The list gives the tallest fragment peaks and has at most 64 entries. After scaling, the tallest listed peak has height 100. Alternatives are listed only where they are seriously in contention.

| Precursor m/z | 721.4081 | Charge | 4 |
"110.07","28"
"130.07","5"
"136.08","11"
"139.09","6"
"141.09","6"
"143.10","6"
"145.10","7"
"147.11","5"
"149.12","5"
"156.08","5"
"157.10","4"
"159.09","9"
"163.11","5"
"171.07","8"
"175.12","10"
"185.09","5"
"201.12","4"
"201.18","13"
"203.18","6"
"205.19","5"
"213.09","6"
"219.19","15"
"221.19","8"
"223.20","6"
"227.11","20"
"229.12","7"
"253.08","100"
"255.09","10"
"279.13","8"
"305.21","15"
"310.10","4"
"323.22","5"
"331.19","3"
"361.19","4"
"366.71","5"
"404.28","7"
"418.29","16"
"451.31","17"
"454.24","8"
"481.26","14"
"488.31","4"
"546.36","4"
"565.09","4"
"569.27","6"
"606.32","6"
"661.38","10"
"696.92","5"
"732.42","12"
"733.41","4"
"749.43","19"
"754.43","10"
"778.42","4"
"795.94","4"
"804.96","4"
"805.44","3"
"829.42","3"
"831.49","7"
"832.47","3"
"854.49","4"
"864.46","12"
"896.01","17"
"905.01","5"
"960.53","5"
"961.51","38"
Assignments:
175.12 y1
366.71 y7-NH3^2
418.29 b1
481.26 y9^2
488.31 y4
546.36 b2
661.38 b3
696.92 b7^2
732.42 b4
749.43 y7
754.43 b8^2
804.96 b9^2
831.49 b5
854.49 b10^2
864.46 y8
896.01 b11-H2O^2
905.01 b11^2
960.53 b6
961.51 y9
Sequences that fit:
  (+304.21)-LQDAVEK(+304.21)DTVTIPDGGFTIVR - confident, 99%
PTMs: an iTRAQ 8-plex tag on the N-terminus and an iTRAQ 8-plex tag on K7 | Formula: C114[13C]14H212N32[15N]2O40 | Cleavages seen: 16 of 20 | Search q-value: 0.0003 | Observed mass: 2881.603 Da | Residues the ladder does not order: G15-F17, T18-V20

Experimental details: Organism: Penaeus vannamei. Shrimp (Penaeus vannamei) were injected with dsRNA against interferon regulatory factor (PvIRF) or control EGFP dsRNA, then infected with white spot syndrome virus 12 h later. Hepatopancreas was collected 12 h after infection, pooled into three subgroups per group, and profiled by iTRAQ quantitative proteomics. Protease used: trypsin. Mass spectrometer used: Q Exactive HF.